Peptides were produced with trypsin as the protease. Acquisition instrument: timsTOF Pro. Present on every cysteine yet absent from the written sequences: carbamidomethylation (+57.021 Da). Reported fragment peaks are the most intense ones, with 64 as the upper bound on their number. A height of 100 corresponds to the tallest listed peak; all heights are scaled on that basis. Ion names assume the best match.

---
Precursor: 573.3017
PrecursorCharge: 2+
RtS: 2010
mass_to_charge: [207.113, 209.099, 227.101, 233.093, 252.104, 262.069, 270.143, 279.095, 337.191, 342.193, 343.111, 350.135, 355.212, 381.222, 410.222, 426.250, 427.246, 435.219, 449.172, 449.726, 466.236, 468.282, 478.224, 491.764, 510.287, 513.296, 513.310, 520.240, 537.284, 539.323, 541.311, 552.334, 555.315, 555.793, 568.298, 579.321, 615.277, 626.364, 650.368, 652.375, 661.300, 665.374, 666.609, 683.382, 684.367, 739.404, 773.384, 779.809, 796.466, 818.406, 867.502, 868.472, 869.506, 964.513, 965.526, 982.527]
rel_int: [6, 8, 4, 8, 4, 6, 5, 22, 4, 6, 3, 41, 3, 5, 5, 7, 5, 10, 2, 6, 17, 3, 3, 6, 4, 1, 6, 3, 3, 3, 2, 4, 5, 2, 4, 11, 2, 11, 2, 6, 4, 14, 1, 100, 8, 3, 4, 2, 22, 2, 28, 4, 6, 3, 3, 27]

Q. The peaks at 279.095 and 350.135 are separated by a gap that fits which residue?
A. Observed 71.040, residue mass 71.037, matched to alanine (A).

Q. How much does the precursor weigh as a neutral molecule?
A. The neutral mass is 1144.589 Da, from (m/z − 1.00728) × 2.

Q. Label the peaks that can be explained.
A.
b2	279.095
y7++	342.193
b3	350.135
y3	355.212
y4	426.250
y10++	491.764
b5	520.240
y5	539.323
y6	626.364
y7-H2O	665.374
y7	683.382
b8-H2O	773.384
y8	796.466
y9	867.502
y10-H2O	964.513
y10	982.527

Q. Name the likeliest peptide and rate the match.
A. YDALGSIAHAK
ID confidence: 0.99

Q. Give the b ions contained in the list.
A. b2, b3 and b5.

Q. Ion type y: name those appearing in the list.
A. y3, y4, y5, y6, y7, y8, y9 and y10.

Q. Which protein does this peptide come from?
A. Argininosuccinate lyase (argH, A0A1J7BQQ0), residues 32 to 42.